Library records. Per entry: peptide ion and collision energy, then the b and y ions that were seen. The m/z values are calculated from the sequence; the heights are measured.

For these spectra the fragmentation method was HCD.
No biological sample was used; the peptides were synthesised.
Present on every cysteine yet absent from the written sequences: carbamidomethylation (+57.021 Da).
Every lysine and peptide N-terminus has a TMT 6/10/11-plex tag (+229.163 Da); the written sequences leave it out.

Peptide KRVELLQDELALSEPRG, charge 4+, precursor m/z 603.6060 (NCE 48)
* peak 329.1932 100 "y3+"
* peak 720.9506 84 "b8++"
* peak 545.2678 44 "y5+"
* peak 486.3238 36 "b4++"
* peak 729.3890 29 "y7+"
* peak 658.3519 26 "y6+"
* peak 599.4078 23 "b6++"
* peak 480.9695 21 "b8+++"
* peak 542.8658 19 "b5++"
* peak 324.5516 17 "b4+++"
* peak 663.4371 17 "b7++"
* peak 785.4719 15 "b9++"
* peak 362.2463 6 "b5+++"
* peak 442.6272 6 "b7+++"
* peak 372.2682 5 "b2++"
* peak 458.2358 5 "y4+"
* peak 399.9410 4 "b6+++"
* peak 842.4730 4 "y8+"
* peak 232.1404 3 "y2+"
* peak 248.5146 3 "b2+++"
* peak 523.9836 3 "b9+++"

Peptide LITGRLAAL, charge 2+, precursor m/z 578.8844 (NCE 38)
* peak 343.2543 100 "b1+"
* peak 385.7579 100 "b5++"
* peak 456.3383 66 "b2+"
* peak 814.5145 58 "y8+"
* peak 203.1390 51 "y2+"
* peak 513.3371 45 "b8++"
* peak 557.3860 41 "b3+"
* peak 477.8185 40 "b7++"
* peak 701.4304 39 "y7+"
* peak 132.1019 32 "y1+"
* peak 442.3000 13 "b6++"
* peak 600.3828 13 "y6+"
* peak 614.4075 11 "b4+"
* peak 274.1761 6 "y3+"
* peak 543.3613 4 "y5+"
* peak 770.5086 3 "b5+"
* peak 387.2602 2 "y4+"
* peak 954.6298 2 "b7+"
* peak 883.5927 1 "b6+"
* peak 1025.6669 1 "b8+"

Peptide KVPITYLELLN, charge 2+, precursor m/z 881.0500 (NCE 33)
* peak 701.9391 100 "b8++"
* peak 758.4812 41 "b9++"
* peak 637.4178 23 "b7++"
* peak 580.8758 16 "b6++"
* peak 499.3441 5 "b5++"
* peak 686.4965 5 "b2+"
* peak 815.0232 4 "b10++"
* peak 246.1448 3 "y2+"
* peak 1402.8710 3 "b8+"
* peak 133.0608 2 "y1+"
* peak 587.4281 2 "b1+"
* peak 997.6810 2 "b5+"
* peak 1160.7444 2 "b6+"
* peak 1273.8284 2 "b7+"
* peak 896.6334 1 "b4+"

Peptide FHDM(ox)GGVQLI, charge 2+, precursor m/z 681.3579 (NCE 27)
* peak 559.2686 100 "b8++"
* peak 615.8105 34 "b9++"
* peak 495.2393 21 "b7++"
* peak 989.4712 10 "b7+"
* peak 445.7050 8 "b6++"
* peak 245.1860 4 "y2+"
* peak 1117.5298 4 "b8+"
* peak 373.2445 3 "y3+"
* peak 132.1019 2 "y1+"
* peak 514.2975 2 "b2+"
* peak 629.3245 2 "b3+"
* peak 890.4028 2 "b6+"
* peak 417.1943 1 "b5++"
* peak 776.3599 1 "b4+"

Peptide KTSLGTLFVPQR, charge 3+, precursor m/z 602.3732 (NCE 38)
* peak 580.3762 100 "b7++"
* peak 175.1190 93 "y1+"
* peak 523.8342 82 "b6++"
* peak 653.9104 54 "b8++"
* peak 400.2303 48 "y3+"
* peak 388.2575 47 "b3++"
* peak 473.3103 31 "b5++"
* peak 646.3671 26 "y5+"
* peak 444.7996 18 "b4++"
* peak 917.5203 18 "y8+"
* peak 294.2177 16 "b1++"
* peak 344.7415 16 "b2++"
* peak 499.2987 16 "y4+"
* peak 703.4446 13 "b9++"
* peak 759.4512 12 "y6+"
* peak 1218.6841 9 "y11+"
* peak 860.4988 6 "y7+"
* peak 1030.6044 6 "y9+"
* peak 1046.6610 5 "b6+"
* peak 1117.6365 5 "y10+"
* peak 303.1775 3 "y2+"
* peak 587.4281 3 "b1+"
* peak 1159.7451 3 "b7+"
* peak 200.6188 2 "y3++"
* peak 888.5919 2 "b4+"
* peak 945.6133 2 "b5+"
* peak 1306.8135 2 "b8+"
* peak 688.4758 1 "b2+"

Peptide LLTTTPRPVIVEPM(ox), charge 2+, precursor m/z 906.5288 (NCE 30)
* peak 775.4794 100 "b12++"
* peak 263.1060 52 "y2+"
* peak 343.2543 33 "b1+"
* peak 456.3383 24 "b2+"
* peak 710.9581 14 "b11++"
* peak 759.4814 14 "b5+"
* peak 824.0058 14 "b13++"
* peak 1549.9515 14 "b12+"
* peak 166.0532 10 "y1+"
* peak 557.3860 10 "b3+"
* peak 661.4239 10 "b10++"
* peak 392.1486 5 "y3+"
* peak 658.4337 5 "b4+"
* peak 1053.5762 5 "y9+"
* peak 1356.7191 5 "y12+"

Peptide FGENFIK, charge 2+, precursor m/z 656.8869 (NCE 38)
* peak 376.2757 100 "y1+"
* peak 563.3027 39 "b3+"
* peak 677.3456 39 "b4+"
* peak 824.4140 36 "b5+"
* peak 377.2386 35 "b1+"
* peak 937.4981 32 "b6+"
* peak 489.3598 30 "y2+"
* peak 936.5352 29 "y6+"
* peak 636.4282 24 "y3+"
* peak 750.4711 23 "y4+"
* peak 434.2601 17 "b2+"
* peak 879.5137 7 "y5+"

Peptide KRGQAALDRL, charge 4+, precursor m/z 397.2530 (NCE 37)
* peak 403.2299 100 "y3+"
* peak 433.6030 96 "b8+++"
* peak 400.7790 93 "b3++"
* peak 288.2030 58 "y2+"
* peak 516.3140 57 "y4+"
* peak 357.5660 39 "b6+++"
* peak 535.8454 36 "b6++"
* peak 587.3511 34 "y5+"
* peak 500.3268 20 "b5++"
* peak 395.2607 15 "b7+++"
* peak 248.5146 14 "b2+++"
* peak 658.3882 14 "y6+"
* peak 310.2079 12 "b4+++"
* peak 333.8870 12 "b5+++"
* peak 294.2177 10 "b1++"
* peak 464.8083 9 "b4++"
* peak 132.1019 7 "y1+"
* peak 649.9009 7 "b8++"
* peak 267.5217 5 "b3+++"
* peak 592.3874 5 "b7++"
* peak 372.2682 3 "b2++"
* peak 843.4683 3 "y8+"
* peak 258.6606 1 "y4++"

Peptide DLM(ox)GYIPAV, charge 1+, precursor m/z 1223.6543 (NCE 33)
* peak 825.4014 100 "b5+"
* peak 938.4855 61 "b6+"
* peak 345.1971 22 "b1+"
* peak 458.2812 20 "b2+"
* peak 662.3381 19 "b4+"
* peak 286.1761 12 "y3+"
* peak 605.3166 12 "b3+"
* peak 399.2602 4 "y4+"
* peak 1106.5753 4 "b8+"
* peak 1035.5382 1 "b7+"

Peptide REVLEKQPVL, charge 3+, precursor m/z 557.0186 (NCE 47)
* peak 607.3871 100 "b6++"
* peak 428.7581 82 "b5++"
* peak 258.1606 60 "b2++"
* peak 856.5090 58 "b5+"
* peak 231.1703 49 "y2+"
* peak 671.4164 46 "b7++"
* peak 386.2713 38 "b1+"
* peak 193.6393 37 "b1++"
* peak 515.3139 37 "b2+"
* peak 307.6948 22 "b3++"
* peak 364.2368 22 "b4++"
* peak 614.3823 17 "b3+"
* peak 132.1019 16 "y1+"
* peak 727.4664 16 "b4+"
* peak 328.2231 15 "y3+"
* peak 528.3367 13 "y7++"
* peak 642.3923 6 "y9++"

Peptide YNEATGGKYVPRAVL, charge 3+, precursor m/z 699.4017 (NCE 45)
* peak 636.3190 100 "b3+"
* peak 393.2336 71 "b1+"
* peak 640.3560 70 "b8++"
* peak 507.2765 67 "b2+"
* peak 555.3613 66 "y5+"
* peak 707.3562 47 "b4+"
* peak 721.8876 40 "b9++"
* peak 231.1703 34 "y2+"
* peak 654.4297 20 "y6+"
* peak 808.4039 17 "b5+"
* peak 817.4930 13 "y7+"
* peak 922.4468 13 "b7+"
* peak 132.1019 11 "y1+"
* peak 771.4219 11 "b10++"
* peak 458.3085 8 "y4+"
* peak 865.4253 8 "b6+"
* peak 1460.8787 8 "y12+"
* peak 616.3898 7 "y9++"
* peak 1389.8416 7 "y11+"
* peak 644.9006 6 "y10++"
* peak 730.9430 4 "y12++"
* peak 819.9482 4 "b11++"
* peak 695.4244 3 "y11++"
* peak 852.4857 3 "y14++"